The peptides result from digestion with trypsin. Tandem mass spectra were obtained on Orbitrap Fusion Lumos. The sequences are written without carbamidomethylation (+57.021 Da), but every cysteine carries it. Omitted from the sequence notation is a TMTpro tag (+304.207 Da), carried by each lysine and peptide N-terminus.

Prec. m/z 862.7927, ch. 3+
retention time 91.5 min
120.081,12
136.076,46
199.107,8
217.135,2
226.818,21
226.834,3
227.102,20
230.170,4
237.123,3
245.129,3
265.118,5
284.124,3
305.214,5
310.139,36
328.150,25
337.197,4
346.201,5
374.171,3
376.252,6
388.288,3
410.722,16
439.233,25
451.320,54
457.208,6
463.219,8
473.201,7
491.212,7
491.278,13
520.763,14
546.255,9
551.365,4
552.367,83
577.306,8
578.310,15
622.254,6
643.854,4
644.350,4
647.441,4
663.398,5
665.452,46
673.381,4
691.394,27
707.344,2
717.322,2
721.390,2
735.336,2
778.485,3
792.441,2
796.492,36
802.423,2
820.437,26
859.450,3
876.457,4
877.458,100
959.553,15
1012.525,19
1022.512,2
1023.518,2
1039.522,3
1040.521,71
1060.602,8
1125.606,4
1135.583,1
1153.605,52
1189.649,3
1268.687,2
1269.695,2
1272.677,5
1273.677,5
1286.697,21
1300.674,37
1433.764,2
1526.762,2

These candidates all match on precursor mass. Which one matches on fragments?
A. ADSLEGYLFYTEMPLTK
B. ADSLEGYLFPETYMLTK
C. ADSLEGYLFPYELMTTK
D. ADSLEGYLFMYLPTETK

Answer: B, ADSLEGYLFPETYMLTK.

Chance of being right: 99%
Fragment assignments: y1 at 451.320, y2 at 552.367, y3 at 665.452, y4 at 796.492, y5 at 959.553, y6 at 1060.602, y7 at 1189.649, y8 at 1286.697, y8^2+ at 643.854, y9 at 1433.764, b1 at 376.252, b2 at 491.278, b3 at 578.310, b4 at 691.394, b5 at 820.437, b6 at 877.458, b7 at 1040.521, b8 at 1153.605, b9 at 1300.674, b11 at 1526.762, y3-H2O at 647.441, y4-H2O at 778.485, y8-H2O at 1268.687, b4-H2O at 673.381, b5-H2O at 802.423, b6-H2O at 859.450, b7-H2O at 1022.512, a4 at 663.398, a5 at 792.441, a7 at 1012.525, a8 at 1125.606, a9 at 1272.677, PE-CO internal at 199.107, FP-CO internal at 217.135, PE internal at 227.102, TY-CO internal at 237.123, FP internal at 245.129, TY internal at 265.118, PET-H2O internal at 310.139, PET internal at 328.150, FPE internal at 374.171, LEGY internal at 463.219, PETY internal at 491.212, PETYM internal at 622.254, PETYML internal at 735.336, immonium F at 120.081, immonium Y at 136.076, whole tag at 305.214, y8^2+ isotope at 644.350, b7-H2O isotope at 1023.518, y8-H2O isotope at 1269.695, a9 isotope at 1273.677